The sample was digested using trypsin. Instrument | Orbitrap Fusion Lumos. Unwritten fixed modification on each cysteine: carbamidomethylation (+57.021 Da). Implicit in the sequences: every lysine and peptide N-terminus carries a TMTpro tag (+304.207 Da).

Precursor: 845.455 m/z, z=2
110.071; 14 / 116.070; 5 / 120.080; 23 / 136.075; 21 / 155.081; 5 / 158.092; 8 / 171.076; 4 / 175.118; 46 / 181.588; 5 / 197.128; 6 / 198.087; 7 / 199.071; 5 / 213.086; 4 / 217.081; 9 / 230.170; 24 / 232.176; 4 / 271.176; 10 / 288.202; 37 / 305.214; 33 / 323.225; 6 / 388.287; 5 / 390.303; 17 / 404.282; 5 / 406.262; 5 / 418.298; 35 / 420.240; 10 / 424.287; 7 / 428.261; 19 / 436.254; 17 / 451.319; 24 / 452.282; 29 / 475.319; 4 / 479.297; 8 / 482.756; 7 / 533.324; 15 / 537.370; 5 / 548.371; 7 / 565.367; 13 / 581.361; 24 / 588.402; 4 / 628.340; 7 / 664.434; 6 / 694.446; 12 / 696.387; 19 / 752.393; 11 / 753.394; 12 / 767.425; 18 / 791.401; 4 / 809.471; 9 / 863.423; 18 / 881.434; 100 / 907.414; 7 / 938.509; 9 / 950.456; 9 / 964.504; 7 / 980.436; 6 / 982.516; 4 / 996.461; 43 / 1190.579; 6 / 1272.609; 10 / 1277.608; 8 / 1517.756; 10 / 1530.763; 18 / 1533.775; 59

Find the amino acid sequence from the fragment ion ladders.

With a charge of 2+, the precursor at m/z 845.455 amounts to 1688.895 Da as a neutral molecule.

Reading from the C-terminal end, the y series starts at water plus a proton (19.018):
y1 175.118: +156.100 = R
y2 288.202: +113.084 = L/I
y(n) 752.393: +464.191 = a gap (residues unknown)
y(n) 881.434: +129.041 = E
y(n) 996.461: +115.027 = perhaps D
y(n) 1272.609: +276.148 = tentatively L/I + Y, order unknown
What remains between the final y ion and the whole peptide (MH+)? 417.29 = L/I with the terminal +304.21

The b series goes from the N-terminus, and its starting value is a proton (1.007):
b1 418.298: +417.291 = L/I with the terminal +304.21
b2 581.361: +163.063 = Y
b3 694.446: +113.085 = L/I
b4 809.471: +115.025 = perhaps D
b5 938.509: +129.038 = E

Reading, N- to C-terminus: LYL[115.025 Da]E[464.191 Da]LR (unresolved stretches are given as masses). L = Leu or Ile.

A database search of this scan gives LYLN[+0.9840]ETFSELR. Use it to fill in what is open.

- N[+0.9840]: calculated 115.027, observed 115.025
- TFSE: calculated 464.191, observed 464.191
Whole peptide: calculated 1688.895 Da, measured 1688.895.

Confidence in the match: 99%
Assignments: 175.118 -> y1; 288.202 -> y2; 752.393 -> y6; 881.434 -> y7; 996.461 -> y8; 1272.609 -> y10; 418.298 -> b1; 581.361 -> b2; 694.446 -> b3; 809.471 -> b4; 938.509 -> b5; 158.092 -> y1-NH3; 271.176 -> y2-NH3; 863.423 -> y7-H2O; 390.303 -> a1; 199.071 -> int(SE-H2O); 217.081 -> int(SE); 120.080 -> F immonium; 136.075 -> Y immonium; 305.214 -> cleaved tag